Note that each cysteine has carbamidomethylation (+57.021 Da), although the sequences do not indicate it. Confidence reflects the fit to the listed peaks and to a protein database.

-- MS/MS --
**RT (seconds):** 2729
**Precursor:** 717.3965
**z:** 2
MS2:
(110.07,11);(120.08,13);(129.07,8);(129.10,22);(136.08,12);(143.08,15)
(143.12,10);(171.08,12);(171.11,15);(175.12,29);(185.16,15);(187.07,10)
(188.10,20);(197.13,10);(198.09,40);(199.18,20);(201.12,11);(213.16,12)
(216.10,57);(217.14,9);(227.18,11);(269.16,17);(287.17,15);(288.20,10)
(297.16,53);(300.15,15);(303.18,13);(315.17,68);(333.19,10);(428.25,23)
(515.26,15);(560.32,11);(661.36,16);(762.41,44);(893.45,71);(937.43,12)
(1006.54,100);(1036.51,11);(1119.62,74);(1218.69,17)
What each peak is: 175.12 is y1 +R, 333.19 is y3 +GT, 560.32 is y5 +NL, 661.36 is y6 +T, 762.41 is y7 +T, 893.45 is y8 +M, 1006.54 is y9 +I, 1119.62 is y10 +I, 1218.69 is y11 +V, 216.10 is b2 +NT, 315.17 is b3 +V, 428.25 is b4 +I, 198.09 is b2-H2O, 297.16 is b3-H2O, 188.10 is a2, 287.17 is a3, 143.12 is internal LG-CO, 171.11 is internal LG, 185.16 is internal VI-CO, 199.18 is internal II-CO, 201.12 is internal TV, 213.16 is internal VI, 227.18 is internal II
Peptide call: NTVIIMTTNLGTR
Match confidence: 0.99
Modified residues: none
Elemental formula: C60H108N18O20S
Theoretical neutral mass: 1432.7708 Da
Intensity explained: 77%
Bond coverage: 9 of 12
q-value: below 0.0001
Species: Streptomyces peucetius
Precursor neutral mass: 1432.778 Da
Stretches of unproven order: N1-T2, N9-L10, G11-T12

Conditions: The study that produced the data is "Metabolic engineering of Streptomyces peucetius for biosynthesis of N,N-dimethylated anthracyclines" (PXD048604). The sample was taken from Streptomyces peucetius subsp. caesius. The sample was digested using trypsin. These are HCD spectra acquired on Q Exactive HF.